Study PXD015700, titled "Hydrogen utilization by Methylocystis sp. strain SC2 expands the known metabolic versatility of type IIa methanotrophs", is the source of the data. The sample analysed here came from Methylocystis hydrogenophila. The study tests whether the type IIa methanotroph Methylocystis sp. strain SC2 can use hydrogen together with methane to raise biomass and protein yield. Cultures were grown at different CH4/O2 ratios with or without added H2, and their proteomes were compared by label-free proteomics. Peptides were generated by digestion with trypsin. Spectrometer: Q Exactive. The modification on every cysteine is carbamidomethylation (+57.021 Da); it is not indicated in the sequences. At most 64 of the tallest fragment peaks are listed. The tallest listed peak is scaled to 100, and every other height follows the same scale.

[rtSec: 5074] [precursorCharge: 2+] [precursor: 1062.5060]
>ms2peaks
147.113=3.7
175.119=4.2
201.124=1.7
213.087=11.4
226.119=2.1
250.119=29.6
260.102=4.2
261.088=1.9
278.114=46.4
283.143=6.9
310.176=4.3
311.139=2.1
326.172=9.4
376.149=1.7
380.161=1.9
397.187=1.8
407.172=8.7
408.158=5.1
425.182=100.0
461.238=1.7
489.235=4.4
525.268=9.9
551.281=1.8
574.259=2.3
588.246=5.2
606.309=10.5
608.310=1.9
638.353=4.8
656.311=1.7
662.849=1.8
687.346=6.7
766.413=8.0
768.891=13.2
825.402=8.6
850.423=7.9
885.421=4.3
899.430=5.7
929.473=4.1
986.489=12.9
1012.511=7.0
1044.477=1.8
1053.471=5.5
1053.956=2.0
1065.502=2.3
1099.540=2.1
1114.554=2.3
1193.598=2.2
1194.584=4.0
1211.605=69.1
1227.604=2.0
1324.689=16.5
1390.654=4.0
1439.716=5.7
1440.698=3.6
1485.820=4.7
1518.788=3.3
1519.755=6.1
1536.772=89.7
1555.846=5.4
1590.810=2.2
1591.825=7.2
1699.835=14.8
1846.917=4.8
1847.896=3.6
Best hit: NYFYPDLPQGYQISQYK
Confidence: 99%
Modified residues: none; Share of listed intensity explained: 86%; Backbone bonds with an ion: 14 of 16; Residues the ladder does not order: N1-Y2, S14-Q15
Interpreted peaks:
- 147.113: y1
- 310.176: y2
- 525.268: y4
- 638.353: y5
- 766.413: y6
- 929.473: y7
- 986.489: y8
- 1114.554: y9
- 1211.605: y10
- 606.309: y10++
- 1324.689: y11
- 662.849: y11++
- 1439.716: y12
- 1536.772: y13
- 768.891: y13++
- 1699.835: y14
- 850.423: y14++
- 1846.917: y15
- 278.114: b2
- 425.182: b3
- 588.246: b4
- 1193.598: y10-H2O
- 1194.584: y10-NH3
- 1519.755: y13-NH3
- 260.102: b2-H2O
- 261.088: b2-NH3
- 407.172: b3-H2O
- 408.158: b3-NH3
- 250.119: a2
- 397.187: a3
- 201.124: int. IS
- 213.087: int. PD
- 226.119: int. PQ
- 283.143: int. YF-CO
- 311.139: int. YF
- 326.172: int. PDL
- 376.149: int. YPD
- 489.235: int. YPDL
- 551.281: int. PDLPQ
- 574.259: int. PQGYQ
- 687.346: int. PQGYQI